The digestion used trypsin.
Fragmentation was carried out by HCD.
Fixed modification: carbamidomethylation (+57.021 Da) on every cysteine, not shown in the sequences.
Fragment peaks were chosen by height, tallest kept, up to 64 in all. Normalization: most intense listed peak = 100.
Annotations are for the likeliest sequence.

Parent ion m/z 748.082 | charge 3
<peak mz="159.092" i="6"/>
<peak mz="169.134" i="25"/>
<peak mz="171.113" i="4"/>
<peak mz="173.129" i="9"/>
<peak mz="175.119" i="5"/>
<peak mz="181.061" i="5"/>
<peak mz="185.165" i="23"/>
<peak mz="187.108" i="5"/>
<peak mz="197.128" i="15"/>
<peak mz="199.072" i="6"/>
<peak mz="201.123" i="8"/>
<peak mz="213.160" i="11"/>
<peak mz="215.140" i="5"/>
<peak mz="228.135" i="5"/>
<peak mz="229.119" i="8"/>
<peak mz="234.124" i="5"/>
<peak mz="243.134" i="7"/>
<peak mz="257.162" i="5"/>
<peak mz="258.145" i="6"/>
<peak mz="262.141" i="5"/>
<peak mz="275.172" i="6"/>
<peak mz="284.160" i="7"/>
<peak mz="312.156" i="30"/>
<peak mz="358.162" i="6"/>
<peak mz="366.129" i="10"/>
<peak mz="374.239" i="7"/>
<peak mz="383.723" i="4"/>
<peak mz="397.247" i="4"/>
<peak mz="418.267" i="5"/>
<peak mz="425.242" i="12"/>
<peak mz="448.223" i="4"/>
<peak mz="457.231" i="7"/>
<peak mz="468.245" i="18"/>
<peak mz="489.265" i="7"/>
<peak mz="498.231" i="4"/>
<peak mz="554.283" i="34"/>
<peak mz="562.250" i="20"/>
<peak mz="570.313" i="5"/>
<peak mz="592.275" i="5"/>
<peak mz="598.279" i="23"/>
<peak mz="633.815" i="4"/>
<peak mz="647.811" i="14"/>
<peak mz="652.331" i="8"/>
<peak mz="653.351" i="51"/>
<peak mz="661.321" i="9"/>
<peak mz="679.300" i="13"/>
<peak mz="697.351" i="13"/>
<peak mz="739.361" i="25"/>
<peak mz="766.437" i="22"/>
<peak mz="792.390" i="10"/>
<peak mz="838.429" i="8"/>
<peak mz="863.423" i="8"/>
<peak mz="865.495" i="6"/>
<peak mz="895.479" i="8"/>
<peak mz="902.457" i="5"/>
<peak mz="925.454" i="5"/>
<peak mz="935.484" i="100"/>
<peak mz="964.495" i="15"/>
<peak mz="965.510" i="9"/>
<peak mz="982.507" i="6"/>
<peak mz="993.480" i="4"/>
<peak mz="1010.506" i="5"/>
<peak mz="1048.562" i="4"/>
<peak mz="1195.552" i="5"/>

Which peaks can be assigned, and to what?
185.17 a2 | 213.16 b2 | 257.16 y2-H2O | 258.15 y2-NH3 | 275.17 y2 | 284.16 PVS internal | 312.16 PVD internal | 358.16 DLE internal | 366.13 SYD internal | 374.24 y3 | 397.25 SIPV internal | 425.24 PVDL internal | 457.23 VDLE internal | 468.25 y8++ | 489.27 y4 | 554.28 PVDLE internal | 562.25 PVSYD internal | 652.33 y5 | 653.35 PVDLEV internal | 661.32 PVSYDV internal | 739.36 y6 | 766.44 b7 | 838.43 y7 | 865.50 b8 | 935.48 y8 | 1048.56 y9

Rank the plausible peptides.
LVPVDLEVIESIPVSYDVQK
ID confidence: 98%
Further peaks fit a co-eluting peptide: SLTGHNHFVSDVVISSDGQFALSGSWDK, charge 4, m/z 748.36; its peaks: 201.12 b2 | 262.14 y2 | 448.22 y3 | 592.28 y5 | 679.30 y6 | 792.39 y7 | 863.42 y8 | 1195.55 b11